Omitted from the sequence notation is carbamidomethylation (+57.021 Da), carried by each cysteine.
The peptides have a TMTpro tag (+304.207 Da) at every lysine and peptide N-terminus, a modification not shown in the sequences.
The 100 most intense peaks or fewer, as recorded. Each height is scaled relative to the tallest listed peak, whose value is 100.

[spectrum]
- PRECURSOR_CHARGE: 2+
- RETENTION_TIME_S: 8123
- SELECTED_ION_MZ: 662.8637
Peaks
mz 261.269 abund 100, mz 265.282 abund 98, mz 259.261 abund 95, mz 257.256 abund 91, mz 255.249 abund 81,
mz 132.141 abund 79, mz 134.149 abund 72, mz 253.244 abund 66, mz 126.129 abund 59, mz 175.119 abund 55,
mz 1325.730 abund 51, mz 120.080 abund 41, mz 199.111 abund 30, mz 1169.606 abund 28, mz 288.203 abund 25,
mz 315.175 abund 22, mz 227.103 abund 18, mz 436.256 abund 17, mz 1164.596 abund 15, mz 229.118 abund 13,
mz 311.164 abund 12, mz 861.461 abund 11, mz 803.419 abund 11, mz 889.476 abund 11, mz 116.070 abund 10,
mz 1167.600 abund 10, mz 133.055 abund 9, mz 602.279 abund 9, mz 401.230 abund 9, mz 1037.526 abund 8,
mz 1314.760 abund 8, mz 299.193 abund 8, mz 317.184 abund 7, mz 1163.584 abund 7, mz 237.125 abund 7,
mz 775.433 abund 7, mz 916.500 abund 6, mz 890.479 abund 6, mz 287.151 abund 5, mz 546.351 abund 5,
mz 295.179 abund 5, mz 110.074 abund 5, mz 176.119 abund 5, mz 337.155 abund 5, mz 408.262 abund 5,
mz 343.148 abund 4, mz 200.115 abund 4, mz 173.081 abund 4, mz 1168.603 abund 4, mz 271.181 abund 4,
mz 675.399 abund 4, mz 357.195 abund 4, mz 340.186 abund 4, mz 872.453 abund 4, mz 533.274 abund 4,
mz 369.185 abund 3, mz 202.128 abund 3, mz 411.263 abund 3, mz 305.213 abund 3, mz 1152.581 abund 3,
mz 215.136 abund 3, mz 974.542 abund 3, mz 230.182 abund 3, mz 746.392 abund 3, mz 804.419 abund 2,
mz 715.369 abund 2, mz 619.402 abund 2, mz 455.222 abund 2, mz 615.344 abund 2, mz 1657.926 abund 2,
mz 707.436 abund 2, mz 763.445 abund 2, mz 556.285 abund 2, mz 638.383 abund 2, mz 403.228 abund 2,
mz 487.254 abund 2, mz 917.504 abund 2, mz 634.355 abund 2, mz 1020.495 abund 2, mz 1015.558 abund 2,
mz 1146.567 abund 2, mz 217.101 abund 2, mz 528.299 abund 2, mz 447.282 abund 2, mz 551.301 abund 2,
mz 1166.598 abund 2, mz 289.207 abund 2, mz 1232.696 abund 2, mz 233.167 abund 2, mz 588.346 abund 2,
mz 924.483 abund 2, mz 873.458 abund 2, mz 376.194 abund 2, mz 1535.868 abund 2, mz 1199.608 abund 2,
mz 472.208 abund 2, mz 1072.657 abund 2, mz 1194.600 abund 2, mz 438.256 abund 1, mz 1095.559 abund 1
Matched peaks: [(175.119, "y1 +R"), (288.203, "y2 +I"), (403.228, "y3 +D"), (889.476, "y7"), (436.256, "b1 +M"), (775.433, "b4 +PEL"), (1037.526, "b6 +FD"), (533.274, "y4-NH3"), (872.453, "y7-NH3"), (408.262, "a1"), (634.355, "a3"), (120.080, "F immonium"), (305.213, "intact tag"), (126.129, "tag reporter"), (132.141, "tag reporter"), (134.149, "tag reporter"), (289.207, "y2 iso1"), (873.458, "y7-NH3 iso1"), (890.479, "y7 iso1")]
Ranked matches:
  MPELFDIR	95%
Error: -4.0 ppm
Intensity explained: 29%
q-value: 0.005
Precursor neutral mass: 1323.713 Da
Residues whose order the peaks leave open: P2-L4

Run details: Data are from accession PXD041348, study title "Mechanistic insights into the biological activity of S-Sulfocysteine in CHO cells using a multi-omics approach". The sample comes from Cricetulus griseus. Conditions of this sample: run type: fraction series; strain: CHO-K1 GS; material: cells; extract: tryptic peptides, high pH reversed-phase fraction; fraction: fraction 3. The peptides result from digestion with trypsin. Run on timsTOF Pro.